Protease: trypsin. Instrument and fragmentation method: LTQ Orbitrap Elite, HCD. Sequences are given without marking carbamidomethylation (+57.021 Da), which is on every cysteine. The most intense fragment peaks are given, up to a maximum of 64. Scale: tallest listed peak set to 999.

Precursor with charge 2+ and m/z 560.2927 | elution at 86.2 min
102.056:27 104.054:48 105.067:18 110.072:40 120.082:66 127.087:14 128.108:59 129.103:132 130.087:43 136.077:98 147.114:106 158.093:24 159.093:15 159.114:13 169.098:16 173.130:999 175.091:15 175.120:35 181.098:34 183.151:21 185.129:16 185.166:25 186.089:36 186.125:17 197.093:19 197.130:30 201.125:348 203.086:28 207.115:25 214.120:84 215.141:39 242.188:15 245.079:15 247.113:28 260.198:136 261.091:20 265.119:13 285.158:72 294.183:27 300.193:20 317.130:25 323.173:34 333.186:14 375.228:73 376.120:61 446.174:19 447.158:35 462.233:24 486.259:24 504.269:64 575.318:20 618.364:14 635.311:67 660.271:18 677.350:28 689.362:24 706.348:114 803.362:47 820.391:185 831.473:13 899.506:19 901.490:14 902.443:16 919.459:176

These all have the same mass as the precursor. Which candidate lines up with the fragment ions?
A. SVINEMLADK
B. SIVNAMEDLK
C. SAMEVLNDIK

B, sequence SIVNAMEDLK. Per candidate, the matched b and y ions number 4 for A, 10 for B and 3 for C.

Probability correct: 99%
Fragment assignments: 147.114 y1, 260.198 y2, 375.228 y3, 504.269 y4, 635.311 y5, 706.348 y6, 820.391 y7, 919.459 y8, 201.125 b2, 300.193 b3, 129.103 y1-18, 130.087 y1-17, 242.188 y2-18, 486.259 y4-18, 803.362 y7-17, 173.130 a2, 158.093 internal-NA-28, 175.091 internal-AM-28, 186.089 internal-NA, 186.125 internal-VN-28, 203.086 internal-AM, 214.120 internal-VN, 245.079 internal-ED, 261.091 internal-ME, 285.158 internal-VNA, 317.130 internal-NAM, 376.120 internal-MED, 446.174 internal-NAME, 447.158 internal-AMED, 102.056 Imm-E, 104.054 Imm-M
Another precursor seems to contribute: GVENYNVPLNIEASR, charge 3, m/z 558.96; its peaks: 175.120 y1, 462.233 y4, 575.318 y5, 689.362 y6, 899.506 y8